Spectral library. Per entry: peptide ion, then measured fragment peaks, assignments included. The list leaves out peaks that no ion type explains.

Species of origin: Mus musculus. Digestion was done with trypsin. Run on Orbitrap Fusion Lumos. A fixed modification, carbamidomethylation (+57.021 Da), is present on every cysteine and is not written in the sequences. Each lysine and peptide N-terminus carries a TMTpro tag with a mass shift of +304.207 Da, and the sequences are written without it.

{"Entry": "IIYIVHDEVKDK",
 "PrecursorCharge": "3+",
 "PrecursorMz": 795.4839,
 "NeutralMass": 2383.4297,
 "msms": {"110.07": [364, "imm(H)"],"136.08": [221, "imm(Y)"],"253.09": [112, "internal HD"],"277.15": [98, "internal IY"],"305.21": [706, "whole tag"],"390.30": [516, "a1+"],"418.30": [999, "b1+"],"451.32": [688, "y1+"],"531.38": [751, "b2+"],"566.35": [165, "y2+"],"666.45": [133, "a3+"],"694.44": [975, "b3+"],"779.53": [109, "a4+"],"807.53": [697, "b4+"],"906.60": [440, "b5+"],"998.65": [174, "y3+"],"1158.68": [190, "b7+"],"1226.76": [208, "y5+"],"1287.72": [120, "b8+"],"1341.78": [203, "y6+"],"1478.84": [284, "y7+"],"1577.90": [86, "y8+"]}}
Estimated confidence: firm, 99%

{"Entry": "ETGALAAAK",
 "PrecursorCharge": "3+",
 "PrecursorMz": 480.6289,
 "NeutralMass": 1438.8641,
 "msms": {"115.09": [48, "internal AA-CO"],"143.08": [36, "internal AA"],"305.21": [123, "whole tag"],"434.26": [61, "b1+"],"451.32": [525, "y1+"],"522.36": [333, "y2+"],"535.30": [33, "b2+"],"574.32": [48, "b3-H2O+"],"592.33": [308, "b3+"],"593.39": [174, "y3+"],"635.37": [182, "a4+"],"663.36": [999, "b4+"],"664.43": [60, "y4+"],"748.45": [32, "a5+"],"776.45": [224, "b5+"],"847.48": [42, "b6+"]}}
Estimated confidence: firm, 99%

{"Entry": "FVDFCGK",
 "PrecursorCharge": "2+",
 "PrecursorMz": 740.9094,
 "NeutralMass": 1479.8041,
 "msms": {"120.08": [999, "imm(F)"],"305.21": [834, "whole tag"],"424.29": [328, "a1+"],"451.32": [856, "y1+"],"452.28": [872, "b1+"],"508.34": [595, "y2+"],"551.35": [241, "b2+"],"666.38": [724, "b3+"],"815.44": [225, "y4+"],"973.48": [272, "b5+"]}}
Estimated confidence: firm, 99%